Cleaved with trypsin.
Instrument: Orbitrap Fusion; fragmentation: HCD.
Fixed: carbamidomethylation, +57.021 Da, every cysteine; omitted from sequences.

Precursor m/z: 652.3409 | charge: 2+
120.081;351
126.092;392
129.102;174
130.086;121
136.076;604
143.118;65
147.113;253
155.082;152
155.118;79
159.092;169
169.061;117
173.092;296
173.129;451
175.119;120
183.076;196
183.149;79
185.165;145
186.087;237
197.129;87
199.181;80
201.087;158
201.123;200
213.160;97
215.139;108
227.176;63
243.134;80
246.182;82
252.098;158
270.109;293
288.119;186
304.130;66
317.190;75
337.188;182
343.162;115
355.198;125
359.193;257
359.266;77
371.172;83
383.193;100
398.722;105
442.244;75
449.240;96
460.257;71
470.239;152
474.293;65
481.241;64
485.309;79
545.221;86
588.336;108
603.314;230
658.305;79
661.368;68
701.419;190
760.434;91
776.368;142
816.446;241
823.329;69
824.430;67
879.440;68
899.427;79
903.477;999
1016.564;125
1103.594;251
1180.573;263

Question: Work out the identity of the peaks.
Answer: {"y1+": 147.113, "y2+": 246.182, "y3+": 359.266, "y4+": 474.293, "y5+": 588.336, "y6+": 701.419, "y7+": 816.446, "y8+": 903.477, "y9+": 1016.564, "y10+": 1103.594, "b2+": 201.087, "b3+": 288.119, "y1-H2O+": 129.102, "y1-NH3+": 130.086, "b2-H2O+": 183.076, "b3-H2O+": 270.109, "b4-H2O+": 383.193, "a2+": 173.092, "internal DLN": 343.162, "internal ASIS": 359.193}

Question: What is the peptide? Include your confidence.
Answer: EASISDLNDLVK, probability 99%

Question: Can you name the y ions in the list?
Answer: y1, y2, y3, y4, y5, y6, y7, y8, y9 and y10.

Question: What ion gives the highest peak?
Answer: m/z 903.477 corresponds to y8+, i.e. the last 8 residues (SDLNDLVK), charge 1+.

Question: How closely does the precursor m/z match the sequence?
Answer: Against the calculated m/z of 652.3406, the error is +0.4 ppm.